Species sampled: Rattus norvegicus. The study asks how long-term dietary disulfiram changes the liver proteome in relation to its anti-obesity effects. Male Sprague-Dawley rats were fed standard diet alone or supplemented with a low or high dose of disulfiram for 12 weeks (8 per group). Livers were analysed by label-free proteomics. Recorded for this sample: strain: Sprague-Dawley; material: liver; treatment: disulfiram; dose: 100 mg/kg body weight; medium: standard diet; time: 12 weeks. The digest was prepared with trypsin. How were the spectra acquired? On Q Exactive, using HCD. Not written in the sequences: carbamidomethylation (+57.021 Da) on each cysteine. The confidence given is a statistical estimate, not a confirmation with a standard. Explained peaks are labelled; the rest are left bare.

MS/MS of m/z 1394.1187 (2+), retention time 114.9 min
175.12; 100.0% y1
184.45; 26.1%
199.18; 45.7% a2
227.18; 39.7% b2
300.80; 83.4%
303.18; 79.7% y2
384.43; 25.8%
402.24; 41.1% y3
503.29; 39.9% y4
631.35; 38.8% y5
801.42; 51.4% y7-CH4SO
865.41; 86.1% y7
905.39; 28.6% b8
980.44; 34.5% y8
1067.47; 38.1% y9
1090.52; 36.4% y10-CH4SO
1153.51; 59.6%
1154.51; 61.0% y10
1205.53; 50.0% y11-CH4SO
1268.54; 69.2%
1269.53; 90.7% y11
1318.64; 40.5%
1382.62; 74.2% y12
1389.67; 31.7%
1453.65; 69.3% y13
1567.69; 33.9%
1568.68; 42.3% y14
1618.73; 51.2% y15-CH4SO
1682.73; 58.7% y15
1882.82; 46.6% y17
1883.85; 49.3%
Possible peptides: {"LLEDGDDFSLNDALDSSN[Deamidated]SM[Oxidation]QTVQR": "98%"}
Mods: deamidation on N18 and oxidation on M20 | Formula: C113H179N31O49S | Mass error: +1.4 ppm | Matched intensity: 74% | Bond coverage: 16 of 24 | Protein: Keratin, type I cytoskeletal 18 (Krt18, Q5BJY9) | Location: 376-400